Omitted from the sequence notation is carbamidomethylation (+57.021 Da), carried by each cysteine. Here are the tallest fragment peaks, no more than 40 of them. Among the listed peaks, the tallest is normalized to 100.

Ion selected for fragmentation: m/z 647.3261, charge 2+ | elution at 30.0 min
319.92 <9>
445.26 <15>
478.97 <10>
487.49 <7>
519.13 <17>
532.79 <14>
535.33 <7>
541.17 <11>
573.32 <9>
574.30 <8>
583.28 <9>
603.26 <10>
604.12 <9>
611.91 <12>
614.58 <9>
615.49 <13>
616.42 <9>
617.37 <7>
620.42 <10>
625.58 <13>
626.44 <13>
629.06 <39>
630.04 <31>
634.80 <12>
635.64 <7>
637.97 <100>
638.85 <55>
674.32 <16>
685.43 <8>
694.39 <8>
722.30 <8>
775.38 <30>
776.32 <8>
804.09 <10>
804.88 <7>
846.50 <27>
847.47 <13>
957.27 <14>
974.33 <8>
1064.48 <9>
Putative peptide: DGFQATTQGQLK
Certainty: 99%
Elemental formula: C55H88N16O20 | Calculated mass: 1292.6361 Da | Error: +1.2 ppm | Cleavages seen: 5 of 11 | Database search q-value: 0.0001 | Source protein: Dedicator of cytokinesis protein 1 (Dock1, Q8BUR4) | Residues: 1262-1273 | Organism: Mus musculus | Precursor neutral mass: 1292.638 Da
Peaks accounted for:
  445.26 y4
  519.13 b5
  573.32 y5
  603.26 b6-NH3
  637.97 precursor-H2O++
  674.32 y6
  775.38 y7
  776.32 y7 13C
  846.50 y8
  847.47 y8 13C

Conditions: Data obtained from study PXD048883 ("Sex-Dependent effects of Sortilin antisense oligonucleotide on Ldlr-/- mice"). Organism: Mus musculus. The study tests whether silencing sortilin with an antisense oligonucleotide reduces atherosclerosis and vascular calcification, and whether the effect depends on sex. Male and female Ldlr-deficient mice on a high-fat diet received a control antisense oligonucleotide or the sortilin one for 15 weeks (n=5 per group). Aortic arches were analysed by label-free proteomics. Recorded for this sample: material: aortic arch; genotype: Ldlr knockout; medium: high-fat diet; time: 15 weeks of treatment; treatment: control antisense oligonucleotide (ASO-CT). The proteins were cleaved with trypsin. Run on Orbitrap Fusion Lumos, fragmented with CID. Fragment m/z values are accurate only to about 0.5.